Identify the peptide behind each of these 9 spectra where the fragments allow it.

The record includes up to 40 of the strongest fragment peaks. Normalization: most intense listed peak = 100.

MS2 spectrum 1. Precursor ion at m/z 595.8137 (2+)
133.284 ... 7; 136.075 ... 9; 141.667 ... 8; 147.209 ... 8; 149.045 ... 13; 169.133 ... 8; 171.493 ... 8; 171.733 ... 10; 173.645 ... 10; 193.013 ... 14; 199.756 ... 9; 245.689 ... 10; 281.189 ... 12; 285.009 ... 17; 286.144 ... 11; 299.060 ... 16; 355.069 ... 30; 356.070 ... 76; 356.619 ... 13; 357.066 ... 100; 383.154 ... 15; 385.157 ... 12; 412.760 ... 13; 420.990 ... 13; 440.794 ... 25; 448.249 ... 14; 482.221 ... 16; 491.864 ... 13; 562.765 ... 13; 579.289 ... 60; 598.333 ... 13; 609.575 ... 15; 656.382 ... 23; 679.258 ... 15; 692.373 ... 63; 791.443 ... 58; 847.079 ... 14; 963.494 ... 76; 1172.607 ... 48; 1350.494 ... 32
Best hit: QDGVVLMATTR
Match probability: 90%
Other candidates: nothing close
What each peak is: {"b4-NH3": 383.15, "y4": 448.25, "b5-NH3": 482.22, "y5": 579.29, "y6": 692.37, "y7": 791.44}

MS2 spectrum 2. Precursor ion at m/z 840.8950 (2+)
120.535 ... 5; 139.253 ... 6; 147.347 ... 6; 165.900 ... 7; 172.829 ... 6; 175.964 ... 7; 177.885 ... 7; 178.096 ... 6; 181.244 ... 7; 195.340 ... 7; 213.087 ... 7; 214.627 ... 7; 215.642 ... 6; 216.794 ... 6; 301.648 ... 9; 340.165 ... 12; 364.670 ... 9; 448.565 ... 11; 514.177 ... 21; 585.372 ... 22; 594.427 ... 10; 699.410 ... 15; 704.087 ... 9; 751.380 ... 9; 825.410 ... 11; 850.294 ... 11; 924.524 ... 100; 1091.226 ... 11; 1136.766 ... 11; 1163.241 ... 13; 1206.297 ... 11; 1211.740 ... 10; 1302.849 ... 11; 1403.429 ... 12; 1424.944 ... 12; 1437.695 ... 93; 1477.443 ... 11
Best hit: ENPDGDEPQNPTLVR
Match probability: 90%
Other candidates: nothing close
What each peak is: {"int. PD": 213.09, "int. PDGDE": 514.18, "y5": 585.37, "y6": 699.41, "y8": 924.52, "y13": 1437.70}

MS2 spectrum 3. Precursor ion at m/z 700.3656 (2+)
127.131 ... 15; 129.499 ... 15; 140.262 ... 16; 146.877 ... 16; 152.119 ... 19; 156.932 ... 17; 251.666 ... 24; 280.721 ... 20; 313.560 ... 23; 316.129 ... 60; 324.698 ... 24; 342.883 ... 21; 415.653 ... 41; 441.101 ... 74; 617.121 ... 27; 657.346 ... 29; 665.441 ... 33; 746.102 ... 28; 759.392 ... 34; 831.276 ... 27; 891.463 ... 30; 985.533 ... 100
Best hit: EWVPQDIVATGGK
Match probability: 60%
Other candidates: nothing close
What each peak is: {"b2": 316.13, "y10": 985.53}

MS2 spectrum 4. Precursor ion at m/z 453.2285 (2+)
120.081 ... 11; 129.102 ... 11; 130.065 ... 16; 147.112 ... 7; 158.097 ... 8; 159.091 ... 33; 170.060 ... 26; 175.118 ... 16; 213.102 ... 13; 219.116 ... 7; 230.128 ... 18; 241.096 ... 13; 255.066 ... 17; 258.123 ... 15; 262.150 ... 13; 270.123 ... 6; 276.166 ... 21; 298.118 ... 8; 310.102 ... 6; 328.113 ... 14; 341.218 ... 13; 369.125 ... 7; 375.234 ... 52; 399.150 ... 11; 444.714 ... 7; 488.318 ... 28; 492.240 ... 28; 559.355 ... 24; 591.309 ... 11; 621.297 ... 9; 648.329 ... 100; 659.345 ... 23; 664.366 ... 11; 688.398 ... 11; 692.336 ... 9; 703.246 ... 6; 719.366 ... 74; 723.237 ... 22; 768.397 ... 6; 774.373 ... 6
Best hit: WAGVSETR
Match probability: 99%
Other candidates: nothing close
What each peak is: {"imm W": 159.09, "y1": 175.12, "a2": 230.13, "b2": 258.12, "y2": 276.17, "precursor-NH3++": 444.71, "y4": 492.24, "y5": 591.31, "y6": 648.33, "y7": 719.37}

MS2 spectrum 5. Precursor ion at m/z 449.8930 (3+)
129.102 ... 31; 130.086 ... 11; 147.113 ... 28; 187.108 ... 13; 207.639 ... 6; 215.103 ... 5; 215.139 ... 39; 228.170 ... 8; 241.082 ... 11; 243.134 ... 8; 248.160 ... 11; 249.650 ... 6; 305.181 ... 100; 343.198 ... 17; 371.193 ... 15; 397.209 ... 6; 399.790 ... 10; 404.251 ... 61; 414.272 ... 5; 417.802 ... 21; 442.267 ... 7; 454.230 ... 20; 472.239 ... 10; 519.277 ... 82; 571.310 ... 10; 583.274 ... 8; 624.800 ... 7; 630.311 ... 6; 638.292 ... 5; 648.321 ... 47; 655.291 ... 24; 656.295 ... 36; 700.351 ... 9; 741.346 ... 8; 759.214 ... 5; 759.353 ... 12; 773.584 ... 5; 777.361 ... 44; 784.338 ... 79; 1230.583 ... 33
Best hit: VKDVEEEDVGTK
Match probability: 99%
Other candidates: nothing close
What each peak is: {"y1-H2O": 129.10, "y1-NH3": 130.09, "y1": 147.11, "int. DV-CO": 187.11, "int. DV": 215.10, "b2": 228.17, "y2": 248.16, "y3": 305.18, "b3": 343.20, "y4": 404.25, "a4": 414.27, "b4": 442.27, "int. KDVE": 472.24, "y5": 519.28, "b5": 571.31, "y11++": 624.80, "y6-H2O": 630.31, "y6": 648.32, "b6": 700.35, "y7-H2O": 759.35, "y7": 777.36, "y11-H2O": 1230.58}

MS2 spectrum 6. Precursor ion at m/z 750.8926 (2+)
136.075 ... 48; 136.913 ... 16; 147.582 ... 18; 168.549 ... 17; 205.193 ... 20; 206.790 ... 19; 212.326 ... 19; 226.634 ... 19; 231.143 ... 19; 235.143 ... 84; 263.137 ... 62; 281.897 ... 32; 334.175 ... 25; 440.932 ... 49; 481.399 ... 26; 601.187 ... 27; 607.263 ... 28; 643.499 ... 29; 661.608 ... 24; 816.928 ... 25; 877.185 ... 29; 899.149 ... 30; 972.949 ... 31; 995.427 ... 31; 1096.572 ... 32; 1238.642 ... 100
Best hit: YVAAAEGVVSYLMK
Match probability: 60%
Other candidates: nothing close
What each peak is: {"imm Y": 136.08, "a2": 235.14, "b2": 263.14, "b3": 334.18, "y10": 1096.57, "y12": 1238.64}

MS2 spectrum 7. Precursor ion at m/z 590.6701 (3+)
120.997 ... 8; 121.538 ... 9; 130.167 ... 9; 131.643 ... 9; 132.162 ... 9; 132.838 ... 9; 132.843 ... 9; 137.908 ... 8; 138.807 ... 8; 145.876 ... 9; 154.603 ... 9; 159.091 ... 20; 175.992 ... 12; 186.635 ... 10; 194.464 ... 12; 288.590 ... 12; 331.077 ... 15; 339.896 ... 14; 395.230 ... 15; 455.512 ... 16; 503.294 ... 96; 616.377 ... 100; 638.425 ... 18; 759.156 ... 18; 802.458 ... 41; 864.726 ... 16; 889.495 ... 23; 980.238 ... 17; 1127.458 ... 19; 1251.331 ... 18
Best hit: SPPLPYLLSWLLQSR
Match probability: 90%
Other candidates: nothing close
What each peak is: {"imm W": 159.09, "b4": 395.23, "y4": 503.29, "y5": 616.38, "y6": 802.46, "y7": 889.50}

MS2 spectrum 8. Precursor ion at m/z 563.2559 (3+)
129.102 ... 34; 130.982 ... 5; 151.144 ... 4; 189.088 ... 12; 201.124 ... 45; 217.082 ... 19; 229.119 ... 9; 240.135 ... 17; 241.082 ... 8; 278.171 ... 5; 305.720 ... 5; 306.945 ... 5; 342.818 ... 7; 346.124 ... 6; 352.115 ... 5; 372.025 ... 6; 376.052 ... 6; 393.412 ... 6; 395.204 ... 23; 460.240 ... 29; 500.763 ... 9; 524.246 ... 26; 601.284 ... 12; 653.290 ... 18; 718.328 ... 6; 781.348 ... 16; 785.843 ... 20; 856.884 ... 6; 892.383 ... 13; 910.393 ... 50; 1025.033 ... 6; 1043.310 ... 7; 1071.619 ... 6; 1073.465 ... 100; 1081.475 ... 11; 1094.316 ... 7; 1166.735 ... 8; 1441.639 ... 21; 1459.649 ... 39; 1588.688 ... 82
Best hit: VEEEKPEEEEPSEK
Match probability: 90%
Other candidates: nothing close
What each peak is: {"y1-H2O": 129.10, "int. SE-CO": 189.09, "a2": 201.12, "int. SE": 217.08, "b2": 229.12, "y4": 460.24, "y10++": 601.28, "y6": 718.33, "y13-H2O++": 785.84, "y9": 1073.47, "b9-H2O": 1081.48, "y12-H2O": 1441.64, "y12": 1459.65, "y13": 1588.69}

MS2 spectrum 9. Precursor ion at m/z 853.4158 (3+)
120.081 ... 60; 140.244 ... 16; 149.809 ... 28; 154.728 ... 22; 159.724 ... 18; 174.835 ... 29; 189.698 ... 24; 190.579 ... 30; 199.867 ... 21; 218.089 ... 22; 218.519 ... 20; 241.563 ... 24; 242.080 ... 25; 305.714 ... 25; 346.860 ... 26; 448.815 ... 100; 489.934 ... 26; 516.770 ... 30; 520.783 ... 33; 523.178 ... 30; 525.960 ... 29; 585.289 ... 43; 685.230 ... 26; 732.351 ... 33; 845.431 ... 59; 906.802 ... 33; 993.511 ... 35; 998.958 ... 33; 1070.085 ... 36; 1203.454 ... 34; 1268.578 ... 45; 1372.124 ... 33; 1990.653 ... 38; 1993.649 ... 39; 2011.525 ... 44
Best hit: ITNFEFFFFPEFFLFSSTYK
Match probability: 60%
Other candidates: nothing close
What each peak is: {"imm F": 120.08, "y5": 585.29, "y6": 732.35, "y7": 845.43}

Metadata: The specimen is from Arabidopsis thaliana. Proteins were digested with trypsin. Measurements were performed with Q Exactive as the instrument. Multiply charged fragments may be listed at their singly charged m/z, since the data were charge-deconvoluted.